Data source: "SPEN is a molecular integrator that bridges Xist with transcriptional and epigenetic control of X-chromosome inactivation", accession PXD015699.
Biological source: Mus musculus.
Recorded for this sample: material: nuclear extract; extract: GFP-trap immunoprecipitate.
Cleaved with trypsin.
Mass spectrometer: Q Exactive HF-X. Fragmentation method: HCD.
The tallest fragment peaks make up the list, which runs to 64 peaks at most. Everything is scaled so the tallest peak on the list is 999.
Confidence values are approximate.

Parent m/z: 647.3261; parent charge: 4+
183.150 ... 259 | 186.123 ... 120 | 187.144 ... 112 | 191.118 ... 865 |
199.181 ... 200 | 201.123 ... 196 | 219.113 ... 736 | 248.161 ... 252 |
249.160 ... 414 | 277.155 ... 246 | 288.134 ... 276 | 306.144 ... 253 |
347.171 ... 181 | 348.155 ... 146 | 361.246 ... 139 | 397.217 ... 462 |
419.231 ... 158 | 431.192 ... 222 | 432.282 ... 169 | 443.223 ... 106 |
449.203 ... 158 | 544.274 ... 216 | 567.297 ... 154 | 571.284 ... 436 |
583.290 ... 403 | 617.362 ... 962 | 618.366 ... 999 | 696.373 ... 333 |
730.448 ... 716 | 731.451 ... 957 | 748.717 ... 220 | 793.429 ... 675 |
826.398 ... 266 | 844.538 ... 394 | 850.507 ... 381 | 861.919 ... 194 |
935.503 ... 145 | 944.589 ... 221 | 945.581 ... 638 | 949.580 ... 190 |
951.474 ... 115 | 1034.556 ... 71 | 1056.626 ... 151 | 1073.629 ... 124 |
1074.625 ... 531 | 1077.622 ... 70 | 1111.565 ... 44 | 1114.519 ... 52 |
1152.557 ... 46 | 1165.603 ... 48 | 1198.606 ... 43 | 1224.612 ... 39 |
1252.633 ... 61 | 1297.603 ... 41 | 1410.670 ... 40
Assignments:
  793.43 y7
  397.22 y7^2
  571.28 b6
  583.29 y5
  696.37 y6
  826.40 b16^2
  431.19 int LEMG
  201.12 y2-17
  861.92 b17^2
  935.50 y9
  951.47 y18-17^2
  443.22 b5
  1034.56 y10
  1252.63 y12
  1165.60 y11
Candidate: GAGKEQPLEMGVHSMVAAPLSMFAK (fairly confident)
Error: -2.0 ppm
Bond coverage: 10 of 24
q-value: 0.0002
Organism: Mus musculus
Measured neutral mass: 2585.275 Da
Residues the ladder does not order: G1-E5, P7-H13, S21-K25
Probably mixed in: AFETLLGQALTK/2 at m/z 646.37, with b2 219.11, y2 248.16, b3 348.16, y3 361.25, y4 432.28, b4 449.20, y6 617.36, y7 730.45